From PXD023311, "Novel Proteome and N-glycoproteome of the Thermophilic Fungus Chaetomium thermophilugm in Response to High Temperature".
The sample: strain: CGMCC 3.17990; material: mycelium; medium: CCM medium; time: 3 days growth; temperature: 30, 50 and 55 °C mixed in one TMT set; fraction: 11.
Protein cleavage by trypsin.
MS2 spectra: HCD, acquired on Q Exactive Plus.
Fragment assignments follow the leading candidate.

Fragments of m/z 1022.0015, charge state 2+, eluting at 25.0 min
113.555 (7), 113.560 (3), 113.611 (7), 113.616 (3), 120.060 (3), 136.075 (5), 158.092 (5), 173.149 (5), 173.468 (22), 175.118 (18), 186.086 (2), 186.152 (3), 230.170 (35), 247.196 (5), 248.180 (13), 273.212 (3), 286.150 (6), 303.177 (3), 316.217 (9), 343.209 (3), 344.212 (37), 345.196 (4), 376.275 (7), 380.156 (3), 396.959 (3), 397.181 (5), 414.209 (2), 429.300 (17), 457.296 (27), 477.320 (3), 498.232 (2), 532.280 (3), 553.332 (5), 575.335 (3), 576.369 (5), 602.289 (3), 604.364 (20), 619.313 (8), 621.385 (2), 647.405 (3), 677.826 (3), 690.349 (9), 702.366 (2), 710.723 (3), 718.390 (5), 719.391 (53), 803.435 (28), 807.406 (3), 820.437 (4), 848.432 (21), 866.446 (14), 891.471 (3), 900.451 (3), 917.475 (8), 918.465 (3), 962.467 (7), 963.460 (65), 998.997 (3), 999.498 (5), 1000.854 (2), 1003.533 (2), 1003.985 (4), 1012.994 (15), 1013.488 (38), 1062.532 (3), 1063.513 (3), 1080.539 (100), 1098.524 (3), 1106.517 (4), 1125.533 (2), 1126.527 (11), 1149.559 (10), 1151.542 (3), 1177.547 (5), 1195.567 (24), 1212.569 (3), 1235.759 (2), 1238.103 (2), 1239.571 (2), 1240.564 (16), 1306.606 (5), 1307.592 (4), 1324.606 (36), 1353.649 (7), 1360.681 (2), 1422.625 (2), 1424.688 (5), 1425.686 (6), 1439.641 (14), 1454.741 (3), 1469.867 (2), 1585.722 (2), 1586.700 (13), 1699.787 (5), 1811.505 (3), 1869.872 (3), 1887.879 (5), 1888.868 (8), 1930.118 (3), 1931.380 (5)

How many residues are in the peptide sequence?
A total of 15 residues.

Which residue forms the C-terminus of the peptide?
Arginine, R.

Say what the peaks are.
y1 +R (175.118); y2 +Q (303.177); y4 +TQ (532.280); y5 +S (619.313); y6 +A (690.349); y7 +L (803.435); y8 +N (917.475); y9 +Y (1080.539); y10 +N(deam) (1195.567); y11 +E (1324.606); y12 +D (1439.641); y13 +F (1586.700); y14 +L (1699.787); b1 +(tmt)-N (344.212); b2 +L (457.296); b3 +F (604.364); b4 +D (719.391); b5 +E (848.432); b6 +N(deam) (963.460); b7 +Y (1126.527); b8 +N (1240.564); b9 +L (1353.649); b10 +A (1424.688); y1-NH3 (158.092); y2-NH3 (286.150); y3-NH3 (414.209); y5-NH3 (602.289); y8-NH3 (900.451); y9-H2O (1062.532); y9-NH3 (1063.513); y10-H2O (1177.547); y11-H2O (1306.606); y11-NH3 (1307.592); b4-NH3 (702.366); a1 (316.217); a2 (429.300); a3 (576.369); a5 (820.437); a7 (1098.524); a8 (1212.569); precursor-H2O++ (1012.994); precursor-NH3++ (1013.488); imm. Y (136.075); tag ion (230.170); b10 13C (1425.686)

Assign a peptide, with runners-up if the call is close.
(tmt)-NLFDEN(deam)YNLASTQQR, very high